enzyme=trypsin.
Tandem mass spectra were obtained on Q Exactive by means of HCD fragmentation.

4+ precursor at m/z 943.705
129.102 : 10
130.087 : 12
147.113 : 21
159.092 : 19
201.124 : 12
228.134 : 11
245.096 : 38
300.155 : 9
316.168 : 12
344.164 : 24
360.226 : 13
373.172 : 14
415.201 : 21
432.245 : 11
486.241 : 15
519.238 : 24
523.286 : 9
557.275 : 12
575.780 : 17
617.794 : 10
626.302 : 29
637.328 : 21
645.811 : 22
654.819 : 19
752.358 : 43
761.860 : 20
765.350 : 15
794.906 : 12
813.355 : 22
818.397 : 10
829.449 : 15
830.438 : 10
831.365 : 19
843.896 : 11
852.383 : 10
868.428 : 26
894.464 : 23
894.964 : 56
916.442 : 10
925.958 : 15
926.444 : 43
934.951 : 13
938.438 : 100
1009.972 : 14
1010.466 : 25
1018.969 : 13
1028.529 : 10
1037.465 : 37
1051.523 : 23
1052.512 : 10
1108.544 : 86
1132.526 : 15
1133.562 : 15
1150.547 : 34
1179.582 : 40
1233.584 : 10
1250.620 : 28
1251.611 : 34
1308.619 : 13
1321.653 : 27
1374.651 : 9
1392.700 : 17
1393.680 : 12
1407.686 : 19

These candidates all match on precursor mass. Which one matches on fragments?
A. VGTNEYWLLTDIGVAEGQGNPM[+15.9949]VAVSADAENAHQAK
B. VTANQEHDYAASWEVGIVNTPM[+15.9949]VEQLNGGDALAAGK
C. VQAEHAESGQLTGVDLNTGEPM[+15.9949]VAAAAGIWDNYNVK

Result: C, VQAEHAESGQLTGVDLNTGEPM[+15.9949]VAAAAGIWDNYNVK. Matched b and y ion counts: 2 for A, 2 for B and 29 for C.

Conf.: near certain, 99%
Assigned peaks:
y7	938.438
y9	1108.544
y6	752.358
y10	1179.582
internal PM[+15.9949]	245.096
b10	1037.465
b11	1150.547
b12	1251.611
b12++	626.302
y11	1250.620
y12	1321.653
y16++	868.428
b20-NH3++	1010.466
b10++	519.238
internal PM[+15.9949]V	344.164
y8	1051.523
b13-H2O++	645.811
internal IWD	415.201
y5	637.328
y1	147.113
b15++	761.860
b14	1407.686
immonium W	159.092
b13++	654.819
b11++	575.780
y13	1392.700
internal PM[+15.9949]VAA	486.241
b18++	925.958
b7	765.350
b11-H2O	1132.526
internal TGVD	373.172
b20-H2O++	1009.972
b13	1308.619
y3	360.226
b20++	1018.969
y1-NH3	130.087
internal PM[+15.9949]VAAA	557.275
b2	228.134
b16++	818.397
b8	852.383
y1-H2O	129.102
b12-NH3++	617.794
b12-H2O	1233.584
y4	523.286